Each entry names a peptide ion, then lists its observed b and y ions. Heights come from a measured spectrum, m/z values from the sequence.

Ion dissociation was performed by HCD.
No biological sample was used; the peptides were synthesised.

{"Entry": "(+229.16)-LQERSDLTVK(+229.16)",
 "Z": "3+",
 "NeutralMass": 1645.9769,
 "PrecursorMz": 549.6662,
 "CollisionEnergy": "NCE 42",
 "MZ": [343.25,376.28,378.73,422.25,471.31,475.34,479.76,524.32,536.30,576.39,586.83,588.84,600.36,636.36,652.87,689.48,891.53,958.52,1071.60,1172.65,1271.72],
 "int": [2600,9902,1700,400,3201,5000,10000,900,500,5400,1200,300,2600,600,800,4099,1200,600,200,400,200],
 "annotation": ["b1","y1","b4^2","b5^2","b2","y2","b6^2","y7^2","b7^2","y3","b8^2","y8^2","b3","b9^2","y9^2","y4","y6","b6","b7","b8","b9"]}

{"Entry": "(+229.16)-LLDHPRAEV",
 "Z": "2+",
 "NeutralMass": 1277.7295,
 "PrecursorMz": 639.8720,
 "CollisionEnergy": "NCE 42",
 "MZ": [343.25,354.72,403.24,412.21,456.34,474.27,481.29,571.37,581.33,708.38,805.48,823.41,936.49],
 "int": [3000,700,200,100,1500,900,500,10000,300,7500,200,400,500],
 "annotation": ["b1","b4^2","b5^2","y7^2","b2","y4","b6^2","b3","b8^2","y6","b5","y7","y8"]}

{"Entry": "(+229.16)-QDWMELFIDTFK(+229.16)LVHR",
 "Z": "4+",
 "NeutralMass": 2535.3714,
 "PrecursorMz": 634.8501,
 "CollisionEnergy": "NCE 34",
 "MZ": [120.08,175.12,312.18,411.25,441.30,453.28,473.26,502.30,514.83,524.33,565.36,622.87,659.34,679.41,752.95,790.38,809.49,874.01,919.42,939.53,1032.50,1179.57],
 "int": [2900,1300,500,300,500,200,1899,300,1000,400,3899,8799,3701,8599,10000,2000,3601,2300,4099,200,1500,400],
 "annotation": ["immonium F","y1","y2","y3","y5^2","y9^3","b2","y10^3","y6^2","y4","y7^2","y8^2","b3","y9^2","y10^2","b4","y11^2","y12^2","b5","y13^2","b6","b7"]}

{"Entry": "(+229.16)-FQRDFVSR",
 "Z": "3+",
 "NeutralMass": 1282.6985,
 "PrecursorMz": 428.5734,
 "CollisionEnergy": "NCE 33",
 "MZ": [175.12,181.11,254.65,262.15,331.20,361.22,377.24,388.72,390.21,454.24,462.25,505.30,508.29,511.78,555.30,623.31,907.47],
 "int": [6299,200,400,6099,2800,5498,3899,10000,600,1200,3101,2000,4800,2400,2600,2300,200],
 "annotation": ["y1","y3^2","y4^2","y2","b3^2","y3","b1","b4^2","y6^2","y7^2","b5^2","b2","y4","b6^2","b7^2","y5","y7"]}

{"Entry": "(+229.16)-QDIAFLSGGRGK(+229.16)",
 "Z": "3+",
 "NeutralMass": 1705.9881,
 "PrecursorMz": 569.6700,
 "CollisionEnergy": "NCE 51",
 "MZ": [120.08,352.22,358.23,376.28,433.30,473.26,586.34,657.38,703.44,790.47,804.45,903.56,917.53,1050.63,1061.58,1121.66],
 "int": [6401,100,1500,800,2300,10000,3999,3701,200,400,900,300,100,300,100,300],
 "annotation": ["immonium F","y5^2","b1","y1","y2","b2","b3","b4","y5","y6","b5","y7","b6","y8","b8","y9"]}

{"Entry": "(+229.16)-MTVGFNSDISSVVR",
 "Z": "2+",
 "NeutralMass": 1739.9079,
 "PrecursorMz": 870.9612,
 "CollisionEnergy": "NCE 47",
 "MZ": [175.12,274.19,361.21,373.26,460.29,462.26,547.32,561.33,618.35,660.40,765.42,775.43,879.46,966.49,976.51,1081.52,1180.60],
 "int": [10000,1200,7700,700,600,6099,700,2100,3999,3201,1500,200,600,200,200,1100,300],
 "annotation": ["y1","y2","b1","y3","y4","b2","y5","b3","b4","y6","b5","y7","b6","b7","y9","b8","y11"]}

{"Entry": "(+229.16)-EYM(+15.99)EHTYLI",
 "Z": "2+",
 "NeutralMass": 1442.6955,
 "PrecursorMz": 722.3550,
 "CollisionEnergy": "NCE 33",
 "MZ": [245.19,359.21,468.21,518.73,522.28,600.27,646.36,656.81,669.31,798.35,935.41,1036.46],
 "int": [800,400,6001,10000,300,4800,100,2700,400,1600,900,200],
 "annotation": ["y2","b1","b5^2","b6^2","b2","b7^2","y5","b8^2","b3","b4","b5","b6"]}

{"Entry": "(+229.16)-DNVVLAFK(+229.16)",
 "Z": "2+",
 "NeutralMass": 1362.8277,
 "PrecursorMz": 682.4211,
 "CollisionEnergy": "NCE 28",
 "MZ": [345.20,376.28,459.24,523.34,558.31,594.38,657.38,707.47,770.46,806.53,841.50,905.60,988.57,1019.65],
 "int": [7900,6699,4500,6299,8799,8398,10000,9302,5400,5801,3899,1100,1600,2400],
 "annotation": ["b1","y1","b2","y2","b3","y3","b4","y4","b5","y5","b6","y6","b7","y7"]}

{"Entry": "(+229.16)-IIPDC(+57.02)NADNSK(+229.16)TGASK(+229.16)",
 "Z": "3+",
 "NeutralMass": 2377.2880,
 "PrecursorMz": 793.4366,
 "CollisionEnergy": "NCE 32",
 "MZ": [343.25,376.28,456.34,463.31,525.34,568.86,591.37,625.88,668.42,683.39,692.41,775.93,843.95,855.95,894.47,913.46,961.99,1018.53,1128.56],
 "int": [4614,769,6152,385,385,769,769,5386,1923,385,1154,385,769,3845,385,1538,10000,2307,1538],
 "annotation": ["b1","y1","b2","y2","y6^2","y7^2","y4","y8^2","b4","y9^2","y5","y11^2","b11^2","y12^2","b12^2","y13^2","y14^2","y15^2","b8"]}

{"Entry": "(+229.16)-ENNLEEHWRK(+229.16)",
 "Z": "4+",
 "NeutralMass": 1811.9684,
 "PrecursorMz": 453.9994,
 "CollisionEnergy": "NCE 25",
 "MZ": [285.84,328.86,359.21,359.73,371.87,376.28,409.57,428.26,473.26,492.78,557.30,587.30,613.85,700.38,958.47],
 "int": [100,100,300,500,100,200,500,900,1801,3401,10000,5000,1500,500,100],
 "annotation": ["y4^3","y5^3","b1","y3^2","y6^3","y1","y7^3","y4^2","b2","y5^2","y6^2","b3","y7^2","b4","b6"]}

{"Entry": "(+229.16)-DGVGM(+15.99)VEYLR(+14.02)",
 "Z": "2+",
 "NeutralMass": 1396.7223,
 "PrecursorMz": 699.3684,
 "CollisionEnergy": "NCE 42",
 "MZ": [189.13,302.22,345.20,402.22,465.28,501.29,558.31,594.32,693.39,705.34,804.41,933.45,1053.54,1096.52],
 "int": [10000,700,5298,2800,2800,2800,3799,600,1300,1600,500,700,200,200],
 "annotation": ["y1","y2","b1","b2","y3","b3","b4","y4","y5","b5","b6","b7","y9","b8"]}

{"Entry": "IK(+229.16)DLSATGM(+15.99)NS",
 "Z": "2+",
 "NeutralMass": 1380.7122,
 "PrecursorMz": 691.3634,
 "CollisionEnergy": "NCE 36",
 "MZ": [220.09,367.13,393.75,424.15,429.27,471.35,508.30,525.20,586.38,699.46,786.49,857.53,958.58,1015.60],
 "int": [2800,1500,1300,800,800,1600,1700,900,10000,4399,9199,8398,6401,4199],
 "annotation": ["y2","y3","b5^2","y4","b6^2","b2","b8^2","y5","b3","b4","b5","b6","b7","b8"]}

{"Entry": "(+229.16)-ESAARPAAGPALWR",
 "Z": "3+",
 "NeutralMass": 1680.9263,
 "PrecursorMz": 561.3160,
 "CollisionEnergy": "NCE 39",
 "MZ": [175.12,321.69,350.20,359.21,361.20,372.71,421.24,446.24,456.76,469.76,474.28,492.28,517.28,520.79,545.32,569.31,583.33,588.32,604.83,618.85,642.37,661.37,662.37,699.39,754.41,770.43,841.47,938.52,1137.62,1208.66,1321.74,1323.73],
 "int": [8501,700,200,2300,1000,6802,200,1500,300,800,400,700,5000,3101,800,1500,200,3701,10000,400,2100,6401,5298,4199,2000,3899,1899,8501,300,300,300,400],
 "annotation": ["y1","y5^2","y6^2","b1","y2","b5^2","b6^2","b2","b7^2","y9^2","y3","b8^2","b3","b9^2","y4","b10^2","y11^2","b4","b11^2","y12^2","y5","b12^2","y13^2","y6","b13^2","y7","y8","y9","b10","b11","b12","y13"]}

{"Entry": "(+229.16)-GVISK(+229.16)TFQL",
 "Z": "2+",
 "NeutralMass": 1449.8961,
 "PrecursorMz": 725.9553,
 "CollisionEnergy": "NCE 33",
 "MZ": [260.16,287.19,386.26,407.23,472.32,499.34,522.84,586.38,596.38,660.41,865.53,943.63,952.57,1044.68,1065.65,1164.72,1191.75],
 "int": [500,1700,3999,100,2100,2300,2900,800,5698,10000,500,200,1700,200,1400,600,200],
 "annotation": ["y2","b1","b2","y3","b5^2","b3","b6^2","b4","b7^2","b8^2","y5","b5","y6","b6","y7","y8","b7"]}